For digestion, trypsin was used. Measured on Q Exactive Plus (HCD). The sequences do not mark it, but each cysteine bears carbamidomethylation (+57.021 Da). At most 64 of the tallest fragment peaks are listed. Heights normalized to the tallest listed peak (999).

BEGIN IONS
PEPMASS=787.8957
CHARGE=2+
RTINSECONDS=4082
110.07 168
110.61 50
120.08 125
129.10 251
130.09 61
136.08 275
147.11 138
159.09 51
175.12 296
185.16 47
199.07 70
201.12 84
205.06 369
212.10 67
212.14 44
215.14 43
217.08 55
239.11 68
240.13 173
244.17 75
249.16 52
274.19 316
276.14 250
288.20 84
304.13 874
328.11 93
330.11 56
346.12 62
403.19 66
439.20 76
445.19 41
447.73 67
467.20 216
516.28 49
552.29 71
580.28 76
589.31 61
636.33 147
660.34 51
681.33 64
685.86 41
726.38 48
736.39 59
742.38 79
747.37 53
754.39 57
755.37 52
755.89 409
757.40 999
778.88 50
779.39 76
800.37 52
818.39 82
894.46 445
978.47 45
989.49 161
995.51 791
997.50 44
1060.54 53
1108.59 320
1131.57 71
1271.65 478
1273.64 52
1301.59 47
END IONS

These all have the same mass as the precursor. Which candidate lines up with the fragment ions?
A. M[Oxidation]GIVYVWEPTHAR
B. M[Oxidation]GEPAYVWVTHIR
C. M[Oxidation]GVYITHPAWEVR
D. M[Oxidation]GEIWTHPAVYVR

The answer is C. Compare the matched b and y ions: 5 for A, 4 for B, 18 for C and 5 for D.

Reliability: 99%
Ion assignments:
ion	m/z
Imm-H	110.07
Imm-Y	136.08
Imm-W	159.09
y1	175.12
b2	205.06
int IT	215.14
int TH	239.11
b3-CH4SO	240.13
y2	274.19
a3	276.14
b3	304.13
a4	439.20
y7^2	447.73
b4	467.20
b5-CH4SO	516.28
a5	552.29
b5	580.28
y4	589.31
y10^2	636.33
b6	681.33
y11^2	685.86
b7-CH4SO	754.39
precursor-CH4SO^2	755.89
y6	757.40
precursor-H2O^2	778.88
precursor-NH3^2	779.39
b7-H2O	800.37
b7	818.39
y7	894.46
y8	995.51
y9	1108.59
y10	1271.65
b11	1301.59